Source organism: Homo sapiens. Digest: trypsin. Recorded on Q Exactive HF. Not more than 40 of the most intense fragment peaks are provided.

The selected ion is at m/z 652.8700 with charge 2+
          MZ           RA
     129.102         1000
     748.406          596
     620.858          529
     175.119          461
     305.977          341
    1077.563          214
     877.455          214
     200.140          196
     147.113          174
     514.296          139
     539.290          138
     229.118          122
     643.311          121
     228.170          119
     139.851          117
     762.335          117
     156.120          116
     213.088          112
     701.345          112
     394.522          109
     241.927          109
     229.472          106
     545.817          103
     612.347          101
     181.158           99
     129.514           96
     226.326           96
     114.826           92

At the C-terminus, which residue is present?
Arginine, written R.

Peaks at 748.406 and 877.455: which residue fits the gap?
The gap amounts to 129.049; the matching residue is glutamate (E) at residue mass 129.043.

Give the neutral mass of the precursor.
1303.725 Da. Working: subtract the proton mass 1.00728 from the m/z, then multiply by 2.

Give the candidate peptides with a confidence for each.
{"KVTVEPHPELR": 0.99}

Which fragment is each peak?
y1 (175.119); b2 (228.170); y4 (514.296); y9²⁺ (539.290); y6 (748.406); y7 (877.455); y9 (1077.563)

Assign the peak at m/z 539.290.
The ion at m/z 539.290 is y9²⁺, corresponding to the last 9 residues (TVEPHPELR), charge 2+.

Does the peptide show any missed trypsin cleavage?
1, C-terminal to K1.